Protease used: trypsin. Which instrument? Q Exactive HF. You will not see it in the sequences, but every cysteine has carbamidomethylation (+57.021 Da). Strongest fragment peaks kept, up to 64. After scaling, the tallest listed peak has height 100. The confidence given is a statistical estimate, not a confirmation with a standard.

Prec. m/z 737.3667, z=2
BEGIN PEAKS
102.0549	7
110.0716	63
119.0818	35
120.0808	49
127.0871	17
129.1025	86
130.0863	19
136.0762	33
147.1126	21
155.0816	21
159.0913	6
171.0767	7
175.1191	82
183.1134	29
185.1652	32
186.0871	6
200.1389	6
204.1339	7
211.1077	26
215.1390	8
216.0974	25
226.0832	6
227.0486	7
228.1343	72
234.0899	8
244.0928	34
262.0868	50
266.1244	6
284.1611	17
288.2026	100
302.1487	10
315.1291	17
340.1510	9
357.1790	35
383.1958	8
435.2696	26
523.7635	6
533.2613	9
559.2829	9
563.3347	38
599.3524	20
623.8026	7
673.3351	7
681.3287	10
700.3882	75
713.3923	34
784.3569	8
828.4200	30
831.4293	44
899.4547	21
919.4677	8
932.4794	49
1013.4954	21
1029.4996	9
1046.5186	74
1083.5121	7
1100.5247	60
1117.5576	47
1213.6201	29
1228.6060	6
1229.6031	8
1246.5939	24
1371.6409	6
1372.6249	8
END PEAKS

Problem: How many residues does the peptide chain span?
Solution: A total of 12 residues.

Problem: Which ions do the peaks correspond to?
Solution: 175.1191 y1 +R, 288.2026 y2 +L, 435.2696 y3 +F, 563.3347 y4 +Q, 700.3882 y5 +H, 831.4293 y6 +M, 932.4794 y7 +T, 1046.5186 y8 +N, 523.7635 y8++, 1117.5576 y9 +A, 559.2829 y9++, 1246.5939 y10 +E, 623.8026 y10++, 228.1343 b2 +LN, 357.1790 b3 +E, 1029.4996 y8-NH3, 1100.5247 y9-NH3, 211.1077 b2-NH3, 340.1510 b3-NH3, 200.1389 a2, 186.0871 int AN, 216.0974 int NT, 226.0832 int NE-H2O, 244.0928 int NE, 266.1244 int HQ, 315.1291 int NEA, 102.0549 imm E, 110.0716 imm H, 120.0808 imm F

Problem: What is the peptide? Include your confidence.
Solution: LNEANTMHQFLR
Confidence: 0.99

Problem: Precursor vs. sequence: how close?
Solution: The error is -0.4 ppm relative to the theoretical m/z of 737.3670.

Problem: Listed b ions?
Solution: b2 and b3.

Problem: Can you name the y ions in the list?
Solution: y1, y2, y3, y4, y5, y6, y7, y8, y9 and y10.

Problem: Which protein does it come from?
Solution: SH3 domain-containing protein (DPMN_194384, A0A9D3XYY4), residues 1411 to 1422; number of other genes with the same peptide: 2.